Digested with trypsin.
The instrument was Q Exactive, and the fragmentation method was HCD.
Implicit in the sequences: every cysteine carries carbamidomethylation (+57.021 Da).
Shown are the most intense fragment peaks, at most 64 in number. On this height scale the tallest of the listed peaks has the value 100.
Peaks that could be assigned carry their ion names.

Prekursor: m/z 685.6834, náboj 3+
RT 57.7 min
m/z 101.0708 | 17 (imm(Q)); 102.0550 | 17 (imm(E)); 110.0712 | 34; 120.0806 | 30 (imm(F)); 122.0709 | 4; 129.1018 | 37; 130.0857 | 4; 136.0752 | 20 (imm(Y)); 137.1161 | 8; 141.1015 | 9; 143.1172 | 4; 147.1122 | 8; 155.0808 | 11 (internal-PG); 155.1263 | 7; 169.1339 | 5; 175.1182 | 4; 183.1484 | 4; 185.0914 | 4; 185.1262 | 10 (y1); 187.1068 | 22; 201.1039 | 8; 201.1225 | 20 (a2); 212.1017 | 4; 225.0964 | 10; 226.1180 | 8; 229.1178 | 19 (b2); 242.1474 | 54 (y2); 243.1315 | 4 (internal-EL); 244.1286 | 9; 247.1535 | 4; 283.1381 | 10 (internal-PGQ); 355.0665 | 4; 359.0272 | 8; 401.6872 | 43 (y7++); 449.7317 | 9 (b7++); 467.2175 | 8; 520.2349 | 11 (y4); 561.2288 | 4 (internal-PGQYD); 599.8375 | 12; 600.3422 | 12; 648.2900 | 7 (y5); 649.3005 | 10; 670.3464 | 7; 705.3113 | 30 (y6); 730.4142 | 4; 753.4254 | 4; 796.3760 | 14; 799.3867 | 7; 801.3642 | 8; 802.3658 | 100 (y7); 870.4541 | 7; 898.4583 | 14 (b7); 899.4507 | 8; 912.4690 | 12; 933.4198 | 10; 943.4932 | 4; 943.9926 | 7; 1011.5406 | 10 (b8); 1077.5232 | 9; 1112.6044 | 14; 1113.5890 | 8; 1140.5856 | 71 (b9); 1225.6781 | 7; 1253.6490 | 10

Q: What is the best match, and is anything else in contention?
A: VEFLR[+10.0083]NELEIPGQYDGR[+10.0083] (0.99)